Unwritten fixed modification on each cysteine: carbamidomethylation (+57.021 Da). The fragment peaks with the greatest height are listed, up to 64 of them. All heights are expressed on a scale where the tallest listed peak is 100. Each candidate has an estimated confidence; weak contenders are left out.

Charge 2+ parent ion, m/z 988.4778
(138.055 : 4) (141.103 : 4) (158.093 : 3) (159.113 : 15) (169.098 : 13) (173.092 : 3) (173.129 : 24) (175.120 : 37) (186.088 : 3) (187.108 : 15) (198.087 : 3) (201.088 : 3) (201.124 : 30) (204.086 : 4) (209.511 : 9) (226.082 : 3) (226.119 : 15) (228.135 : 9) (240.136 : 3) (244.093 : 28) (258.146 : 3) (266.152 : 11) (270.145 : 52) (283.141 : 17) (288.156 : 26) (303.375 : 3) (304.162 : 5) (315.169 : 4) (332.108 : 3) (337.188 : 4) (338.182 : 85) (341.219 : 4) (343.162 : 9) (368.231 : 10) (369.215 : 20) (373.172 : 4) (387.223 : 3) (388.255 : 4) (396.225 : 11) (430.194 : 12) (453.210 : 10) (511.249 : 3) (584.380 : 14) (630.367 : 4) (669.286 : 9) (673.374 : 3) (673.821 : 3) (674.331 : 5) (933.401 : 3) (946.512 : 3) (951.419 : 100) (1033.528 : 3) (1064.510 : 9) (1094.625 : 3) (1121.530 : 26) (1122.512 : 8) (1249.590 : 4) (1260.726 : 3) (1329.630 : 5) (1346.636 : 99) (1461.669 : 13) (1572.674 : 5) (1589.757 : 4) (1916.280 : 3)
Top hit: SLSVQDPQGLPNASEDYR, 99%
Modified residues: none; Theoretical neutral mass: 1974.9283 Da; Share of listed intensity explained: 83%; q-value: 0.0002; Source protein: non-specific serine/threonine protein kinase (STK39, A0ABI7Z1A7); Location: 427-444; Taxon: Felis catus; Observed mass: 1974.941 Da; Order not fixed by the main ion series: S1-L2, P11-A13, S14-E15
Assignments: 175.120 y1+, 338.182 y2+, 453.210 y3+, 669.286 y5+, 951.419 y8+, 1064.510 y9+, 1121.530 y10+, 1249.590 y11+, 1346.636 y12+, 673.821 y12++, 1461.669 y13+, 201.124 b2+, 288.156 b3+, 387.223 b4+, 158.093 y1-NH3+, 933.401 y8-H2O+, 270.145 b3-H2O+, 369.215 b4-H2O+, 173.129 a2+, 159.113 int(SV-CO), 169.098 int(SV-H2O), 186.088 int(QG), 187.108 int(SV), 226.119 int(PQ), 228.135 int(VQ), 244.093 int(QD), 283.141 int(PQG), 315.169 int(SVQ), 332.108 int(SED), 343.162 int(VQD), 396.225 int(PQGL), 430.194 int(SVQD)

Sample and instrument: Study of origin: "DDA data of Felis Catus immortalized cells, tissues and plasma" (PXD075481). Species: Felis catus. The sample: material: brain tissue; health: healthy. Digested with trypsin. Recorded with HCD fragmentation (instrument: Q Exactive HF).